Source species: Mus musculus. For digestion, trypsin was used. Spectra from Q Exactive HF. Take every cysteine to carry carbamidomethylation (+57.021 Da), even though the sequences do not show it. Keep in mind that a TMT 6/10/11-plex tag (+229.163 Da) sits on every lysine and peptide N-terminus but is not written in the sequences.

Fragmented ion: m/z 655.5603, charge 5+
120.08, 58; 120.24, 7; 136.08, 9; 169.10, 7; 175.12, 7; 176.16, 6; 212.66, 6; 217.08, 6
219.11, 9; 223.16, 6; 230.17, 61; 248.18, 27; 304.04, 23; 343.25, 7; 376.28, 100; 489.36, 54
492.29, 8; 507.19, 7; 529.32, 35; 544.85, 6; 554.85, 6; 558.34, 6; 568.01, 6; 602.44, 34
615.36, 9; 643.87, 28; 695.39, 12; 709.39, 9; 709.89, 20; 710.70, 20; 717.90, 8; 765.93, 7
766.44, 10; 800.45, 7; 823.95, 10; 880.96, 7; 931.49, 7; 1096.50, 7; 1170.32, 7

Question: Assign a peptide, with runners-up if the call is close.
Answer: LADIDKDGMLDDEEFALANHLIK, probability 0.99

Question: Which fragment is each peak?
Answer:
mz,ion
120.08,immonium F
219.11,int(FA)
230.17,cleaved tag
343.25,b1
376.28,y1
489.36,y2
529.32,b3
554.85,y8++
602.44,y3
615.36,b7++
643.87,b8++
709.39,b9++
765.93,b10++
766.44,b10++ isotope
880.96,b12++

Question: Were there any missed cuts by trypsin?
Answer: Yes; the enzyme missed 1, after K6.

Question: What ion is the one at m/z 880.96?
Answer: The ion observed at m/z 880.96 is b12++. It represents the first 12 residues (LADIDKDGMLDD), charge 2+.

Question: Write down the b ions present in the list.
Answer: b1, b3, b7, b8, b9, b10 and b12.

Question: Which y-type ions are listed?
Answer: y1, y2, y3 and y8.